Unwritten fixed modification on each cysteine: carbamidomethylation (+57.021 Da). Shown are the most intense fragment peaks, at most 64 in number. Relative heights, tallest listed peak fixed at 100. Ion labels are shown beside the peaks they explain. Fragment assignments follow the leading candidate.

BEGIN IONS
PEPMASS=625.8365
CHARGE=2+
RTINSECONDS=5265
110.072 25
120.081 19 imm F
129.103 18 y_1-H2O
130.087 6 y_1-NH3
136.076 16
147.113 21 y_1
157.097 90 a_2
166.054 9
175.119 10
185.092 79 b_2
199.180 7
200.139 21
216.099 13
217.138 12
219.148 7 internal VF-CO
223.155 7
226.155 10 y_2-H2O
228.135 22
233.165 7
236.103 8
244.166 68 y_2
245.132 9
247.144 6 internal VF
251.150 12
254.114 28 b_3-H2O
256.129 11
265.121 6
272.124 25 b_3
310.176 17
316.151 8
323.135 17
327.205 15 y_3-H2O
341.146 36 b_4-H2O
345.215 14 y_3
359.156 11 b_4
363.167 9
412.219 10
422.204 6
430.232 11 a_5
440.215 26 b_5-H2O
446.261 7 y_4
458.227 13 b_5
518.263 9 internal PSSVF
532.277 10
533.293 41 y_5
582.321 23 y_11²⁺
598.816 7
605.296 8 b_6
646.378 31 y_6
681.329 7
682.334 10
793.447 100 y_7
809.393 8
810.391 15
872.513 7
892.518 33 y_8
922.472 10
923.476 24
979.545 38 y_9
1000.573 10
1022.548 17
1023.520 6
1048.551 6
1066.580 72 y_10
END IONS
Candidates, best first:
#1 SPSSVFISTTPK | very high
Mods: none; Molecular formula: C56H91N13O19; Calculated monoisotopic mass: 1249.6554 Da; Cleavages seen: 11 of 11; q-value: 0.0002; From protein: Family with sequence similarity 91 member A1 (FAM91A1, A0A8V0XT61); Species: Gallus gallus; Observed mass: 1249.658 Da; Residues whose order the peaks leave open: none

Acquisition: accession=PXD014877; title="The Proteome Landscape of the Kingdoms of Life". Recorded for this sample: organism: Gallus gallus; fraction: high-pH fraction 7. Protease for the digest: trypsin. These are HCD spectra acquired on Q Exactive.